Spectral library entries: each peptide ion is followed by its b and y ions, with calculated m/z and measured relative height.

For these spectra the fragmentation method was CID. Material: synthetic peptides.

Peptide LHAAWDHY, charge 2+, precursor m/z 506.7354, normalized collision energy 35
[182.0812,3] <y1>
[251.1503,69] <b2>
[319.1401,9] <y2>
[322.1874,20] <b3>
[346.1454,1] <y5(2+)>
[393.2245,11] <b4>
[416.1985,27] <b7(2+)>
[434.1670,4] <y3>
[450.1934,62] <y7(2+)>
[579.3038,3] <b5>
[620.2463,8] <y4>
[691.2834,22] <y5>
[694.3307,9] <b6>
[762.3206,100] <y6>
[831.3896,6] <b7>

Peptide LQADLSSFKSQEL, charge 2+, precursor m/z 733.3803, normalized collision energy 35
[242.1499,16] <b2>
[261.1445,12] <y2>
[313.1870,11] <b3>
[376.2029,2] <y6(2+)>
[389.2031,3] <y3>
[428.2140,19] <b4>
[463.2349,2] <y8(2+)>
[476.2351,10] <y4>
[519.7769,1] <y9(2+)>
[539.2824,6] <b10(2+)>
[541.2980,29] <b5>
[577.2904,5] <y10(2+)>
[603.3117,22] <b11(2+)>
[604.3301,56] <y5>
[612.8090,9] <y11(2+)>
[628.3301,20] <b6>
[667.8329,99] <b12(2+)>
[676.8383,32] <y12(2+)>
[715.3621,93] <b7>
[751.3985,30] <y6>
[838.4305,56] <y7>
[862.4305,27] <b8>
[925.4625,100] <y8>
[990.5255,24] <b9>
[1038.5466,36] <y9>
[1077.5575,13] <b10>
[1153.5735,27] <y10>
[1205.6161,57] <b11>
[1224.6107,69] <y11>
[1334.6587,3] <b12>

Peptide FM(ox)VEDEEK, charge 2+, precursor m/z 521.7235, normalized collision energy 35
[276.1554,8] <y2>
[295.1111,24] <b2>
[394.1795,9] <b3>
[405.1980,6] <y3>
[638.2490,6] <b5>
[649.2675,22] <y5>
[748.3359,100] <y6>
[767.2916,6] <b6>
[895.3713,6] <y7>
[896.3342,5] <b7>

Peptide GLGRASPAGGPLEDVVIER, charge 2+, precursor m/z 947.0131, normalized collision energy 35
[304.1616,2] <y2>
[384.2354,6] <b4>
[417.2456,4] <y3>
[455.2725,5] <b5>
[516.3140,4] <y4>
[517.7907,2] <b12(2+)>
[535.2980,1] <y9(2+)>
[542.3045,8] <b6>
[582.3120,3] <b13(2+)>
[615.3824,95] <y5>
[639.3573,2] <b7>
[676.3644,5] <y13(2+)>
[689.3597,3] <b15(2+)>
[710.3944,4] <b8>
[719.8804,2] <y14(2+)>
[730.4094,19] <y6>
[738.8939,3] <b16(2+)>
[767.4158,7] <b9>
[795.4359,3] <b17(2+)>
[824.4373,12] <b10>
[833.4496,6] <y16(2+)>
[859.4520,4] <y7>
[861.9603,4] <y17(2+)>
[918.5023,2] <y18(2+)>
[921.4901,1] <b11>
[972.5360,2] <y8>
[1034.5741,4] <b12>
[1069.5887,11] <y9>
[1126.6102,10] <y10>
[1163.6167,21] <b13>
[1183.6317,12] <y11>
[1254.6688,4] <y12>
[1278.6437,100] <b14>
[1351.7216,31] <y13>
[1377.7122,5] <b15>
[1438.7537,10] <y14>
[1476.7805,9] <b16>
[1509.7908,10] <y15>
[1589.8646,5] <b17>
[1718.9072,20] <b18>

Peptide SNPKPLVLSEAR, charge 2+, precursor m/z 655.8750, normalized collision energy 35
[202.0822,1] <b2>
[246.1561,4] <y2>
[442.7636,4] <y8(2+)>
[462.2307,3] <y4>
[506.8111,2] <y9(2+)>
[555.3375,33] <y10(2+)>
[575.3148,5] <y5>
[612.3589,1] <y11(2+)>
[637.3668,1] <b6>
[674.3832,3] <y6>
[787.4672,2] <y7>
[884.5200,100] <y8>
[1012.6149,2] <y9>
[1065.5939,3] <b10>
[1109.6677,6] <y10>

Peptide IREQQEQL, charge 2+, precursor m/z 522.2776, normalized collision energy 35
[260.1605,9] <y2>
[270.1924,11] <b2>
[328.1797,2] <b5(2+)>
[389.2031,5] <y3>
[392.7010,15] <b6(2+)>
[399.2350,3] <b3>
[456.7303,100] <b7(2+)>
[465.7356,7] <y7(2+)>
[527.2936,7] <b4>
[655.3522,25] <b5>
[774.3629,7] <y6>
[784.3948,29] <b6>
[912.4534,10] <b7>